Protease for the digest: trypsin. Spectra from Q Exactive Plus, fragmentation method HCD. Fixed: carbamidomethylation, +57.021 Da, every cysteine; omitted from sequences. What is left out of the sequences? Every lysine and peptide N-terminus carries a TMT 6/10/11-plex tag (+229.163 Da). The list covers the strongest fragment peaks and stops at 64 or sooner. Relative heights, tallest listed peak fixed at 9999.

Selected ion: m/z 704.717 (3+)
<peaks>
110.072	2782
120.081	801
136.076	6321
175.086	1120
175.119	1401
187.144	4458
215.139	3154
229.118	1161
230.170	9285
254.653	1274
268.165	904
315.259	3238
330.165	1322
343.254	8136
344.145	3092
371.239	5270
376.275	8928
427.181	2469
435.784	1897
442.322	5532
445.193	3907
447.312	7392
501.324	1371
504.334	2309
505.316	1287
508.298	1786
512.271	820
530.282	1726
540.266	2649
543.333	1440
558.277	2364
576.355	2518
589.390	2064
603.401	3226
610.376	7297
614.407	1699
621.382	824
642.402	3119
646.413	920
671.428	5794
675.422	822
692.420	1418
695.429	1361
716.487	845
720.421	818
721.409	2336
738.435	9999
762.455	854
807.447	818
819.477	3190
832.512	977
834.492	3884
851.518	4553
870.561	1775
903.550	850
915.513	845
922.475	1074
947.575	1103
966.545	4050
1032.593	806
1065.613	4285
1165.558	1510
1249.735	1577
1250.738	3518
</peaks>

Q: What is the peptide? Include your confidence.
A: SLALGYIDQDDALHPVR - 95%

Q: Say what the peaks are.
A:
175.119: y1
371.239: y3
508.298: y4
254.653: y4++
621.382: y5
692.420: y6
807.447: y7
922.475: y8
1165.558: y10
501.324: b3
614.407: b4
671.428: b5
834.492: b6
947.575: b7
110.072: Imm-H
136.076: Imm-Y
230.170: cleaved tag
Apparently also in the isolation window: IVFGSVAEK (2+), giving y1 376.275, b2 442.322, y2 505.316, y3 576.355, b3 589.390, b4 646.413, y4 675.422, y5 762.455, y6 819.477, b6 832.512, b7 903.550, y7 966.545, b8 1032.593, y8 1065.613